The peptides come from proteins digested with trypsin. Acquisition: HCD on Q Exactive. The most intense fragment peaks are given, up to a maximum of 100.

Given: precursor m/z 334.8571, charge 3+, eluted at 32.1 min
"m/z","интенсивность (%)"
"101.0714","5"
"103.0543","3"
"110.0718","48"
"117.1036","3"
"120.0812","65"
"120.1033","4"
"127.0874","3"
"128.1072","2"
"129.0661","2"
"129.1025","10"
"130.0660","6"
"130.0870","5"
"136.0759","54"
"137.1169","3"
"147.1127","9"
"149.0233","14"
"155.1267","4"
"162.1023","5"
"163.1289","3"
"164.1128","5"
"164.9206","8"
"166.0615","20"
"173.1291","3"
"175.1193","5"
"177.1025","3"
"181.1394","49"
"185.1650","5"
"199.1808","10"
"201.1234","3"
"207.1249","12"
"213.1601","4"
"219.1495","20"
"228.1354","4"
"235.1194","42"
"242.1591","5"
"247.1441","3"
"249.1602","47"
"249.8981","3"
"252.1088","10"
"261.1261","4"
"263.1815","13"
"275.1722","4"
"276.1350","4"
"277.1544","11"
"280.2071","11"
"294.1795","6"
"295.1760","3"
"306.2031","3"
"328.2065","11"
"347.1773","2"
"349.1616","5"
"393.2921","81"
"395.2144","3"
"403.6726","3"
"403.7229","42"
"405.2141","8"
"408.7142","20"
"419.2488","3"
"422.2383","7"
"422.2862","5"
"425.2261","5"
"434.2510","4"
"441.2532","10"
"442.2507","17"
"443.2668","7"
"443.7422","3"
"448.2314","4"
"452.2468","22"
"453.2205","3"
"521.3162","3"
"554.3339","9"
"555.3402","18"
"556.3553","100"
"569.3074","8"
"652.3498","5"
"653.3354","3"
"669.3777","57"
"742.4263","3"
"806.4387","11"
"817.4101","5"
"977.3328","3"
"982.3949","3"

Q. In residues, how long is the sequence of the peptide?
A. The peptide is 8 residues long.

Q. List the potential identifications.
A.
1) VPHNINFR[+6.0201] (confidence 99%)

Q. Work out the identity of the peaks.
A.
- 110.07: imm H
- 120.08: imm F
- 163.13: y1-H2O
- 164.11: y1-NH3
- 181.14: y1
- 328.21: y2
- 349.16: int. PHN
- 403.72: y6^2
- 425.23: y3-NH3
- 442.25: y3
- 448.23: b4
- 452.25: y7^2
- 555.34: y4
- 652.35: y5-NH3
- 669.38: y5
- 806.44: y6

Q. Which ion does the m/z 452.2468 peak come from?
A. m/z 452.2468 is identified as y7^2, representing the last 7 residues (PHNINFR), charge 2+.